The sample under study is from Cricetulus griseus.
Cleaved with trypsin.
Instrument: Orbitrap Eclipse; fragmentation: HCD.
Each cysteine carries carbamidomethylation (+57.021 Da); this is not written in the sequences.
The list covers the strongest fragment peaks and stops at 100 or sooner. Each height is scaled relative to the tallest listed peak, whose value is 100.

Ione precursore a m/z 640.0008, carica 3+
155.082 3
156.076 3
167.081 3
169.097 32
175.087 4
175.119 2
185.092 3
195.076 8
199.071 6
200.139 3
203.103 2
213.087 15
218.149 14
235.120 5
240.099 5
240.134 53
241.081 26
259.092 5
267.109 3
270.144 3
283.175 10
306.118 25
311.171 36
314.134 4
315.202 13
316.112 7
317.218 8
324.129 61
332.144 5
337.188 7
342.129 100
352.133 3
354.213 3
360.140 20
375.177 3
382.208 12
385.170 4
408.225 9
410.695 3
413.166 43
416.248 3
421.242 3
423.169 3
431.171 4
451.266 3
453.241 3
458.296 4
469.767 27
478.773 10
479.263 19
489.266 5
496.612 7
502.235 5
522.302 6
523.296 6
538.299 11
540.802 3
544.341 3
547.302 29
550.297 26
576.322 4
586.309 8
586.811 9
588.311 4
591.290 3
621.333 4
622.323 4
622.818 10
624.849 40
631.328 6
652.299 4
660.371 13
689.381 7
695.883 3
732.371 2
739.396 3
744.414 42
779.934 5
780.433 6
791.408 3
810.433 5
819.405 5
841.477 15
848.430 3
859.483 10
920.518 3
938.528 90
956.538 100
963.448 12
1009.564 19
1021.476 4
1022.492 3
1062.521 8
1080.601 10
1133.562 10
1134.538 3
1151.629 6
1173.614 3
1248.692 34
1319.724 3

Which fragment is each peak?
  218.149 y2+ +AK
  315.202 y3+ +P
  416.248 y4+ +T
  544.341 y5+ +K
  841.477 y8+ +PAE
  421.242 y8++
  938.528 y9+ +P
  469.767 y9++
  1009.564 y10+ +A
  1080.601 y11+ +A
  540.802 y11++
  1151.629 y12+ +A
  576.322 y12++
  1248.692 y13+ +P
  624.849 y13++
  1319.724 y14+ +A
  660.371 y14++
  695.883 y15++ +A
  779.934 y17++ +AP
  259.092 b2+ +(ac)-SE
  360.140 b3+ +T
  431.171 b4+ +A
  200.139 y2-H2O+
  920.518 y9-H2O+
  241.081 b2-H2O+
  342.129 b3-H2O+
  413.166 b4-H2O+
  652.299 b7-H2O+
  332.144 a3+
  169.097 internal AP
  240.134 internal APA
  270.144 internal TAP
  311.171 internal APAA
  337.188 internal PAAP
  408.225 internal PAAPA
  479.263 internal PAAPAA
  780.433 y17++ 13C

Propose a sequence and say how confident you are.
(ac)-SETAPAAPAAAPPAEKTPAK
How sure: 99%